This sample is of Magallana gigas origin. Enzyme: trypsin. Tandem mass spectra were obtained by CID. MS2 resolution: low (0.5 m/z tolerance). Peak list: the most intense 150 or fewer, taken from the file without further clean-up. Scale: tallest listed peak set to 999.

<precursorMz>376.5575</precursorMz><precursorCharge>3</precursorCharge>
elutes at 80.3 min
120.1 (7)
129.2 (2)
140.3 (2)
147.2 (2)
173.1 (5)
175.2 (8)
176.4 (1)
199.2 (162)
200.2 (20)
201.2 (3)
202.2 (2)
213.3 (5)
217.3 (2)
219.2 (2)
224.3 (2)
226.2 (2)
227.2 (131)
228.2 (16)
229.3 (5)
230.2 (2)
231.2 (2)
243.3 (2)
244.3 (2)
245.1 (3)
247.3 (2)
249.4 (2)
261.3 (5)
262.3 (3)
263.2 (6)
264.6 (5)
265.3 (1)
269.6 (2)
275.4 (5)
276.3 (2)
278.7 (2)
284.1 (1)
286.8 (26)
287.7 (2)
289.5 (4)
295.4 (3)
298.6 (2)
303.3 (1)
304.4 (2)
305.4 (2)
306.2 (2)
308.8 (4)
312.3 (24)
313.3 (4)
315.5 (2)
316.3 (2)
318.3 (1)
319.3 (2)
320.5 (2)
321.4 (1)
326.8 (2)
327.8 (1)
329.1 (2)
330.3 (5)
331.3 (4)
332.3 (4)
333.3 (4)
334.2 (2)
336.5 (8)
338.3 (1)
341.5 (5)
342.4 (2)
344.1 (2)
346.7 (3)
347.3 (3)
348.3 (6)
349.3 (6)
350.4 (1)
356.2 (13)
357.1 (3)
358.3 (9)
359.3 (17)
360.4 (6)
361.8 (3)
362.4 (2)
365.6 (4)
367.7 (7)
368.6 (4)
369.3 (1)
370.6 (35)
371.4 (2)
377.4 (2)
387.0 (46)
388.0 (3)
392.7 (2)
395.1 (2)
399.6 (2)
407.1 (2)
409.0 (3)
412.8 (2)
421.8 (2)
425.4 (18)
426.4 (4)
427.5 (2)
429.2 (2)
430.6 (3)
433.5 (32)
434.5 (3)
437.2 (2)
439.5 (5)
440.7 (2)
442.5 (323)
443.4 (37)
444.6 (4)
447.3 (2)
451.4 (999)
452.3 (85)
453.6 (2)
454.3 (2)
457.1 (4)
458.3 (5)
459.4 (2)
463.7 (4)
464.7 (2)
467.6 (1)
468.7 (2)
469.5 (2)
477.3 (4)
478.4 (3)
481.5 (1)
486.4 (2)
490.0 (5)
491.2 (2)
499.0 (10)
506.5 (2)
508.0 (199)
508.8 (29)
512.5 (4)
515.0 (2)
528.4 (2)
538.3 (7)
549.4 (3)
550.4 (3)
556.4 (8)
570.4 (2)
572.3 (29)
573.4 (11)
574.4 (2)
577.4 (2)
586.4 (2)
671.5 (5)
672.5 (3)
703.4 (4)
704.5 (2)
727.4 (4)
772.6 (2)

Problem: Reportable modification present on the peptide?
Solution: Negative.

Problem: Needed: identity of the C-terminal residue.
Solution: Arginine [R].

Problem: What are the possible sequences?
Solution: LLETVFIHR, secure, 99%

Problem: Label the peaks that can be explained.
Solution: 312.3 = y2, 572.3 = y4, 286.8 = y4^2, 387.0 = y6^2, 451.4 = y7^2, 508.0 = y8^2, 227.2 = b2, 442.5 = y7-18^2, 199.2 = a2, 370.6 = precursor-18^3, 573.4 = y4 13C